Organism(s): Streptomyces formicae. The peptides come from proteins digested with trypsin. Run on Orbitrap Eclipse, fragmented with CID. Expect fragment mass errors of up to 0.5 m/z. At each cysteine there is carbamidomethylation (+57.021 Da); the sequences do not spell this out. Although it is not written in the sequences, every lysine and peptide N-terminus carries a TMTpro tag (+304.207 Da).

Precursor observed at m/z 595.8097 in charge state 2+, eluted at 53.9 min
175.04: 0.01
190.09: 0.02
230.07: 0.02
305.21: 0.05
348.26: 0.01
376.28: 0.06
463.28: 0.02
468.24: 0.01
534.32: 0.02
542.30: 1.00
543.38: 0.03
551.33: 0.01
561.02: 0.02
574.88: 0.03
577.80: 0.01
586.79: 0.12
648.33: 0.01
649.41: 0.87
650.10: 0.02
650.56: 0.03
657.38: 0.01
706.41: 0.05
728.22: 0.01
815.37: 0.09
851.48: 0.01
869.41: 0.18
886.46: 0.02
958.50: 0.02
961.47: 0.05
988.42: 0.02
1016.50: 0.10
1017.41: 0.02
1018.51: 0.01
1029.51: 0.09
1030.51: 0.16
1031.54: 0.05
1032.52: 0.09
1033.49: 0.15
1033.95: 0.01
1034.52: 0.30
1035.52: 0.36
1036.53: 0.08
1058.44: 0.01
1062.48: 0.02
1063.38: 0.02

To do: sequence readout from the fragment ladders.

The precursor is at m/z 595.8097, its charge is 2+, and its neutral mass is 1189.605 Da.

Take a proton (1.007) as the start and read the b series from the N-terminus:
b1 376.28: +375.27 = A with the terminal +304.21
b2 463.28: +87.00 = S
b 649.41: +186.13 = possibly W, or A + D, or E + G, or S + V
b 706.41: +57.00 = G
b 869.41: +163.00 = Y
b 1016.50: +147.09 = F
From the final b ion to the full peptide (MH+, water subtracted): 156.10 = R

Combined: AS<gap 186.13>GYFR. These steps give only the mass of each gap.

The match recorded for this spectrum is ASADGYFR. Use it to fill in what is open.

- AD: calculated 186.064, observed 186.13
Its calculated mass is 1189.605 Da, and the precursor gives 1189.605.

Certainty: confident
Annotated peaks:
305.21,y2-NH3
376.28,b1
463.28,b2
542.30,y4
543.38,y4 M+1
586.79,precursor-H2O^2+
649.41,b4
706.41,b5
815.37,y7
851.48,b6-H2O
869.41,b6
1016.50,b7
1017.41,b7 M+1